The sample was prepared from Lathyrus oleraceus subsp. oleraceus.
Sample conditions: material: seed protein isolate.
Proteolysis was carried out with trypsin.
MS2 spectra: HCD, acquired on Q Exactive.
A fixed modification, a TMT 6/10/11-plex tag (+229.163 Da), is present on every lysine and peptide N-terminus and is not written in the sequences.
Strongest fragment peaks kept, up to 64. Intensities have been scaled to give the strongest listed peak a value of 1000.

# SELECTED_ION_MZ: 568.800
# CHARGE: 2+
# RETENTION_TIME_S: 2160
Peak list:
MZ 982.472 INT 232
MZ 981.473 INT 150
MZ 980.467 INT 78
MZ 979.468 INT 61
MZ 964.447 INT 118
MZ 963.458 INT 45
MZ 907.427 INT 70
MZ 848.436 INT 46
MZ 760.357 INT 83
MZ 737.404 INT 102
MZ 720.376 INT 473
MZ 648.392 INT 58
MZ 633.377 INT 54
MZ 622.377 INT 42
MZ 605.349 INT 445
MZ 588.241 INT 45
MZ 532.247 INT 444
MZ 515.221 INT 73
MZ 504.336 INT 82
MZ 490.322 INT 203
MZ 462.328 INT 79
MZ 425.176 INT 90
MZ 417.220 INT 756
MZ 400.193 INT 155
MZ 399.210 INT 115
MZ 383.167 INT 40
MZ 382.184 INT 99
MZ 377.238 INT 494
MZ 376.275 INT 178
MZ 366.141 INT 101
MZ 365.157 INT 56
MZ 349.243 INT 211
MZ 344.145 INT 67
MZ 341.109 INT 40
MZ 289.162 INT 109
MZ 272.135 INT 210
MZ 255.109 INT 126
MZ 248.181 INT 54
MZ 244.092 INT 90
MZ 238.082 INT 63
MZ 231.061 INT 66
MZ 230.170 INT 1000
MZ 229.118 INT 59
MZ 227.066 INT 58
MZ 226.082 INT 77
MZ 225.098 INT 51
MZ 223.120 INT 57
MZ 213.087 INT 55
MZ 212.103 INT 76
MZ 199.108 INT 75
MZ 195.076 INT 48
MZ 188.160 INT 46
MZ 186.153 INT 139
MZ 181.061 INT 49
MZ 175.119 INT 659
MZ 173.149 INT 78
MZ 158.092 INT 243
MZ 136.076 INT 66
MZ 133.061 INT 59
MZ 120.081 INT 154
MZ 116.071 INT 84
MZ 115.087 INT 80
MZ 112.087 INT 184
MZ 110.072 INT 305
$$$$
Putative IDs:
1) FLDDQNR (0.99)
Matched intensity: 65%
Precursor neutral mass: 1135.585 Da
Order not shown by the fragments: none
Assignments: {"y1": 175.119, "y2": 289.162, "y3": 417.220, "y4": 532.247, "y6": 760.357, "b1": 377.238, "b2": 490.322, "b3": 605.349, "b4": 720.376, "b5": 848.436, "y1-17": 158.092, "y2-17": 272.135, "y3-18": 399.210, "y3-17": 400.193, "y4-17": 515.221, "a1": 349.243, "a2": 462.328, "int. LD": 229.118, "int. DD": 231.061, "int. DQ": 244.092, "int. LDD": 344.145, "R-17 immonium": 112.087, "F immonium": 120.081, "whole tag": 230.170}